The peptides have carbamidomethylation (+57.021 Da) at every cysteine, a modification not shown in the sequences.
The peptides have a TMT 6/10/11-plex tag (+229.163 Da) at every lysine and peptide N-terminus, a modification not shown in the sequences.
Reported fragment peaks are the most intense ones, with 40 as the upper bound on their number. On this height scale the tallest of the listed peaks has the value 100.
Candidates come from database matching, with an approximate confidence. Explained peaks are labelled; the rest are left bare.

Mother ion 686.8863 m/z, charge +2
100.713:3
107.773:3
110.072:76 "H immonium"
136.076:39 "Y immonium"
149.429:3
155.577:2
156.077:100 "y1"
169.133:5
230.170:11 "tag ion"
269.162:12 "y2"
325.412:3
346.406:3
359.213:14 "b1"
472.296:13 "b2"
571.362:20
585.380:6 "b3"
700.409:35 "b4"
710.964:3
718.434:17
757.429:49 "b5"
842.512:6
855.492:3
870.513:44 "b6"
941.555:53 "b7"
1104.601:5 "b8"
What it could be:
1) EILDGLAYIH 99%
PTMs: only the fixed ones | Molecular formula: C61[13C]4H102N13[15N]O18 | Calculated mass: 1371.7601 Da | Share of listed intensity explained: 87% | Protein match: eIF-2-alpha kinase GCN2 (EIF2AK4, Q9P2K8) | Protein positions: 831-840 | Precursor neutral mass: 1371.758 Da | Termini: one end was not made by the enzyme | Order not shown by the fragments: none

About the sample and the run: Taxonomy: Homo sapiens. Sample conditions: material: lysate mix of HEK293, K-562, HepG2 cells and placenta; method: kinobeads pull-down, TMT labelled. Digested with trypsin.